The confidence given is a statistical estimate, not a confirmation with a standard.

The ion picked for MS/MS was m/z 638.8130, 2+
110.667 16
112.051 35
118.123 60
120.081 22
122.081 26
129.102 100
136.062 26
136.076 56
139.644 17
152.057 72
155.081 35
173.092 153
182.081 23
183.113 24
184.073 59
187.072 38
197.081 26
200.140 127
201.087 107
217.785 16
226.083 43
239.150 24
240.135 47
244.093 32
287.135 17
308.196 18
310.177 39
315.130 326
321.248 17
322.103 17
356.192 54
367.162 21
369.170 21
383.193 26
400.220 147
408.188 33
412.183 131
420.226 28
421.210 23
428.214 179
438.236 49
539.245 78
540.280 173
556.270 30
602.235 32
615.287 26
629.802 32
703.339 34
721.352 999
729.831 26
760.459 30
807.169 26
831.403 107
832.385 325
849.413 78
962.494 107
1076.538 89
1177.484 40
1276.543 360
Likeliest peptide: AENIQPGEQKY - very strong, 99%
Modifications: none
Chemical formula: C55H85N15O20
Monoisotopic mass: 1275.6095 Da
Matched intensity: 72%
Bonds covered: 7 of 10
Protein: Eukaryotic translation initiation factor 4 gamma 1 (EIF4G1, Q04637)
Residues: 584-594
Species: Homo sapiens
Observed mass: 1275.611 Da
What each peak is: [(182.081, "y_1"), (310.177, "y_2"), (438.236, "y_3"), (721.352, "y_6"), (849.413, "y_7"), (962.494, "y_8"), (1076.538, "y_9"), (201.087, "b_2"), (315.130, "b_3"), (428.214, "b_4"), (556.270, "b_5"), (420.226, "y_3-H2O"), (421.210, "y_3-NH3"), (703.339, "y_6-H2O"), (831.403, "y_7-H2O"), (832.385, "y_7-NH3"), (539.245, "b_5-NH3"), (173.092, "a_2"), (287.135, "a_3"), (400.220, "a_4"), (629.802, "p-H2O++"), (155.081, "internal-PG"), (187.072, "internal-GE"), (226.083, "internal-EN-H2O"), (244.093, "internal-EN"), (356.192, "internal-NIQ"), (412.183, "internal-QPGE"), (540.280, "internal-PGEQK"), (136.076, "immonium Y")]

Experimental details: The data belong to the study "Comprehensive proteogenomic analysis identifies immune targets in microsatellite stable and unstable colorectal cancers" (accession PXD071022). Species sampled: Homo sapiens. Protease: none. Spectra were acquired on Orbitrap Ascend.